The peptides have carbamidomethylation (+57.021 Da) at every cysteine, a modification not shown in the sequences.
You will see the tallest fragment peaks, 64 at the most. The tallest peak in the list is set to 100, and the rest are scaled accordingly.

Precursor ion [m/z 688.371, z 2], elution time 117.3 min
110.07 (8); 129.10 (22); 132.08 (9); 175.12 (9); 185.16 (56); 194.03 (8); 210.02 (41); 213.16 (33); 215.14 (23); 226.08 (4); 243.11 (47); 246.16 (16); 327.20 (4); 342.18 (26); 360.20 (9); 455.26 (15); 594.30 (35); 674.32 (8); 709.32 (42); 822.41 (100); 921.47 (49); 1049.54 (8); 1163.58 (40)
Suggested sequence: IVNQVLDAYGQR - 0.99
Modified residues: none
Formula: C60H98N18O19
Intensity explained: 77%
Bond coverage: 8 of 11
Order taken from the database: I1-V2, A8-Y9, G10-Q11
Fragment annotation: 175.12 y1 | 185.16 a2 | 213.16 b2 | 243.11 internal NQ | 327.20 b3 | 342.18 internal VNQ | 360.20 y3 | 455.26 b4 | 594.30 y5 | 709.32 y6 | 822.41 y7 | 921.47 y8 | 1049.54 y9 | 1163.58 y10

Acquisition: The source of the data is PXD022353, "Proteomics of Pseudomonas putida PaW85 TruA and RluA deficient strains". The sample derives from Pseudomonas putida KT2440. The protease here was trypsin. Mass spectrometer used: LTQ Orbitrap XL.